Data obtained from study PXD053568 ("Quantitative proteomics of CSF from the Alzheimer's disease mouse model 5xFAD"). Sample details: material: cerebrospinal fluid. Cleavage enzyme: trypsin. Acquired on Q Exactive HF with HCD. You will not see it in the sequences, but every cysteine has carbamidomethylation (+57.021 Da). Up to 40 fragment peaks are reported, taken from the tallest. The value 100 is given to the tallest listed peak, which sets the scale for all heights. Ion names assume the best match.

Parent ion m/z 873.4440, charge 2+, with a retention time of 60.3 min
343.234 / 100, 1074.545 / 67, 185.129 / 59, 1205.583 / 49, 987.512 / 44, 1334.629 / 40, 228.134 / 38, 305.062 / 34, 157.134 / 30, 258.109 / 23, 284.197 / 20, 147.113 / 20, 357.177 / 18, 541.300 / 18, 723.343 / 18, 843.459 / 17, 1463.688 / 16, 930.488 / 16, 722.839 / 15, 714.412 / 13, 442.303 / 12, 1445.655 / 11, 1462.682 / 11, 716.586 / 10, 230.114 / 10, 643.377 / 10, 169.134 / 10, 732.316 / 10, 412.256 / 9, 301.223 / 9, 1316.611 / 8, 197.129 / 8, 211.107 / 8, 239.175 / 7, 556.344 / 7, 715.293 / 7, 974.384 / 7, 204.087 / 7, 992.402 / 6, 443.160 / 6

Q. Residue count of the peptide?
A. The peptide has 17 residues.

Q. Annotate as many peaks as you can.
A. {"y1+ +K": 147.11, "y3+ +PV": 343.23, "y4+ +V": 442.30, "y5+ +N": 556.34, "y6+ +S": 643.38, "y7+ +A": 714.41, "y8+ +E": 843.46, "y9+ +S": 930.49, "y10+ +G": 987.51, "y11+ +S": 1074.55, "y12+ +M": 1205.58, "y13+ +E": 1334.63, "y14+ +Q": 1462.68, "b2+ +AL": 185.13, "b3+ +V": 284.20, "b4+ +Q": 412.26, "b5+ +E": 541.30, "y13-H2O+": 1316.61, "y14-NH3+": 1445.66, "y14-H2O++": 722.84, "a2+": 157.13, "internal VP-CO": 169.13, "internal VP": 197.13, "internal VQ": 228.13, "internal QE-CO": 230.11, "internal QE": 258.11, "internal VQE": 357.18, "y14-H2O++ 13C": 723.34, "y14+ 13C": 1463.69}

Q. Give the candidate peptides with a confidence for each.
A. ALVQEMSGSEASNVPVK, near certain

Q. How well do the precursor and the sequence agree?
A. Calc. m/z 873.4406, error +3.9 ppm.

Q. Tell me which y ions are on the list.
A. y1, y3, y4, y5, y6, y7, y8, y9, y10, y11, y12, y13 and y14.

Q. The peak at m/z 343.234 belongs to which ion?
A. m/z 343.234 corresponds to y3+, i.e. the last 3 residues (PVK), charge 1+.

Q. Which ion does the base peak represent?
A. The m/z 343.234 peak is y3+, meaning the last 3 residues (PVK), charge 1+.